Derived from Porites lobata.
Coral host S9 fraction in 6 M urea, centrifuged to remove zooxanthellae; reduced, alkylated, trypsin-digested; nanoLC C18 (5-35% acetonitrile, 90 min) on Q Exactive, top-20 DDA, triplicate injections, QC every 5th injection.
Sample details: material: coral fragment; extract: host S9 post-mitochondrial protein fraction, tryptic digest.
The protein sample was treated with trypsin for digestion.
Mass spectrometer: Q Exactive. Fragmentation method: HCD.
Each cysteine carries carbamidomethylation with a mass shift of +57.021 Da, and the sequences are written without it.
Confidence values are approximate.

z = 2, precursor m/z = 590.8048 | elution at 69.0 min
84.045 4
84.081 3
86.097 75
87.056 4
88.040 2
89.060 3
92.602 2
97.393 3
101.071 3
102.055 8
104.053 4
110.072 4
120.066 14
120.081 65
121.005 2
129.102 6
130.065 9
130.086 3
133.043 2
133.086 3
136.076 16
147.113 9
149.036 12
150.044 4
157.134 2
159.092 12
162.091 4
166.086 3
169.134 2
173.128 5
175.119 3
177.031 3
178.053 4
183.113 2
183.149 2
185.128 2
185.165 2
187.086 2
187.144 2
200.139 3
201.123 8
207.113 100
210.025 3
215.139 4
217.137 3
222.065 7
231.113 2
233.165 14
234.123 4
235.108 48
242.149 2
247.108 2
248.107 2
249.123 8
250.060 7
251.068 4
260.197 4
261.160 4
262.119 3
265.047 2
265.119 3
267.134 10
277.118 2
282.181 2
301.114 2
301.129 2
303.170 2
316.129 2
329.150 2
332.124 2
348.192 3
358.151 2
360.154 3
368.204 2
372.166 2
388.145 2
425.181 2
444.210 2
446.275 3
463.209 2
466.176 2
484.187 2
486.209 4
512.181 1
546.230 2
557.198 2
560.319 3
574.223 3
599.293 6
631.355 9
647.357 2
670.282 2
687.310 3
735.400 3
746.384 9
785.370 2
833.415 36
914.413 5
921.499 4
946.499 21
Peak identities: y1 (147.113), y2 (260.197), y3 (446.275), y4 (560.319), y5 (631.355), y6 (746.384), y7 (833.415), y8 (946.499), b2 (235.108), b3 (348.192), y1-H2O (129.102), y1-NH3 (130.086), a2 (207.113), internal-IS-CO (173.128), internal-IS-H2O (183.113), internal-IS (201.123), internal-FI-CO (233.165), internal-FI (261.160), internal-DAN (301.114), internal-NW (301.129), internal-ANW (372.166), internal-SDAN (388.145), immonium K-NH3 (84.081), immonium L/I (86.097), immonium N (87.056), immonium D (88.040), immonium F (120.081), immonium W (159.092)
Possible identities:
1. SFISDANWLK [near certain]
Mods: none; Calculated monoisotopic mass: 1179.5924 Da; Share of listed intensity explained: 64%; Cleavages seen: 8 of 9; Neutral mass: 1179.595 Da